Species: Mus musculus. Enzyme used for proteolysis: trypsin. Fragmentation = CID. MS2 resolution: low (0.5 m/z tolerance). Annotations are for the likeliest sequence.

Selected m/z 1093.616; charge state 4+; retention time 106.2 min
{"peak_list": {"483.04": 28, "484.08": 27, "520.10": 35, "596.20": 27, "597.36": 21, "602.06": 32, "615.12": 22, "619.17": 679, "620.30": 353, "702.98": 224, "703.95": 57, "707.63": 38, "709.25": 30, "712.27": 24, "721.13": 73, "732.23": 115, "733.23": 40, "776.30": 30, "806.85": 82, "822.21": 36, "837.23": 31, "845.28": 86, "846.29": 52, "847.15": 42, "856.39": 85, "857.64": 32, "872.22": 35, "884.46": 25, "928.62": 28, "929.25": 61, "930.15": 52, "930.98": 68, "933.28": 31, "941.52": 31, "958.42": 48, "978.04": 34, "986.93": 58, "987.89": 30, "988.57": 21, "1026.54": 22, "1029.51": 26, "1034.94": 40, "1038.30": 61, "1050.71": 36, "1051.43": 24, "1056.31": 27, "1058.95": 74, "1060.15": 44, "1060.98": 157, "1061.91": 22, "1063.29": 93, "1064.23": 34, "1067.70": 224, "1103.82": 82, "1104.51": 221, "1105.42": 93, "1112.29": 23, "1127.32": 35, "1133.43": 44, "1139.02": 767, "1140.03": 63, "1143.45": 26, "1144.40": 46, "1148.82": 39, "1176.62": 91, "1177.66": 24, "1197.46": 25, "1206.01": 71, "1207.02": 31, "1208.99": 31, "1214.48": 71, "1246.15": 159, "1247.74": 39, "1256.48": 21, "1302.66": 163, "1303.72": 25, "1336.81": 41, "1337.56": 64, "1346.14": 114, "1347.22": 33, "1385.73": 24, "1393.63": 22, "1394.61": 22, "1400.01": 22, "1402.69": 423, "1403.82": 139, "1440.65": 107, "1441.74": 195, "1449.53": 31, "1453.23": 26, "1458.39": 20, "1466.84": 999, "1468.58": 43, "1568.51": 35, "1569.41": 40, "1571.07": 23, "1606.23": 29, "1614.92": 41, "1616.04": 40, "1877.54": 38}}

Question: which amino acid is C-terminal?
R, arginine.

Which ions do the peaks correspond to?
  619.17 y5
  732.23 y6 +I
  845.28 y7 +L
  958.42 y8 +I
  1029.51 y9 +A
  1256.48 y11 +LN
  1440.65 y13 +PS
  712.27 b5
  1038.30 b8 +PND
  702.98 b11^2+ +RPL
  856.39 b14^2+ +PPL
  1060.98 b17^2+ +FNF
  1104.51 b18^2+ +S
  1246.15 b21^2+ +PGE
  1302.66 b22^2+ +L
  1346.14 b23^2+ +S
  1402.69 b24^2+ +I
  1614.92 b28^2+
  1176.62 b9-H2O
  620.30 y5 isotope
  733.23 y6 isotope
  846.29 y7 isotope
  1177.66 b9-H2O isotope

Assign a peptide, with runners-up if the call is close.
1. [TMT6plex]-LGAQLPNDRPLPPLFNFSPGELSIQPSLNAILIPPHLR	confident

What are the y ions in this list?
y5, y6, y7, y8, y9, y11 and y13.

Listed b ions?
b5, b8, b11, b14, b17, b18, b21, b22, b23, b24 and b28.

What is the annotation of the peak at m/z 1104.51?
The peak at m/z 1104.51 is b18^2+: the first 18 residues (LGAQLPNDRPLPPLFNFS), charge 2+.